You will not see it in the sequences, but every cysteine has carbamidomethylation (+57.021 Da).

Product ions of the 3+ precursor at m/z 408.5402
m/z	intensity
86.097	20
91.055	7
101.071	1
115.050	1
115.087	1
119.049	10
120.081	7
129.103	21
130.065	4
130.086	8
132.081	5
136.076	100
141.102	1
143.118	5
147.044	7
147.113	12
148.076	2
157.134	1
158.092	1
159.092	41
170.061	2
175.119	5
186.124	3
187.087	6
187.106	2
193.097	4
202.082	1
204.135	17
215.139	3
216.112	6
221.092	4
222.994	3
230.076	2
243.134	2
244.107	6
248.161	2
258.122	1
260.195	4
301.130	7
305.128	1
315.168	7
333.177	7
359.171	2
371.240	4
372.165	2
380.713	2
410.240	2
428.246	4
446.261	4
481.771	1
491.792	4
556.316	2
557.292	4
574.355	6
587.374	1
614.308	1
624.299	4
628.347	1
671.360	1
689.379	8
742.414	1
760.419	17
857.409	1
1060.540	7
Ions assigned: 147.113 [y1] | 204.135 [y2] | 333.177 [y3] | 446.261 [y4] | 574.355 [y5] | 689.379 [y6] | 760.419 [y7] | 380.713 [y7++] | 1060.540 [y10] | 221.092 [b2] | 129.103 [y1-H2O] | 130.086 [y1-NH3] | 186.124 [y2-H2O] | 187.106 [y2-NH3] | 315.168 [y3-H2O] | 428.246 [y4-H2O] | 742.414 [y7-H2O] | 193.097 [a2] | 115.050 [int. GG] | 215.139 [int. IE-CO] | 216.112 [int. GW-CO] | 243.134 [int. IE] | 244.107 [int. GW] | 258.122 [int. WA] | 301.130 [int. GGW] | 372.165 [int. GGWA] | 86.097 [immonium L/I] | 136.076 [immonium Y] | 159.092 [immonium W]
Call: YGGWADKIEGK
Posterior probability: 0.99
Modified residues: none
Theoretical neutral mass: 1222.5982 Da
Mass error: +0.4 ppm
Explained intensity: 75%
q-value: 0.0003
Termini: one end was not made by the enzyme
Stretches of unproven order: G3-W4

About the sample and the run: Organism(s): Verticillium dahliae JR2. Sample conditions: strain: JR2; material: mycelium; medium: simulated xylem medium; time: 2 days; extract: GFP pull-down eluate. The sample was digested using trypsin. Spectra from Q Exactive HF. Where isotope peaks gave a fragment's charge, it was converted to its singly charged m/z.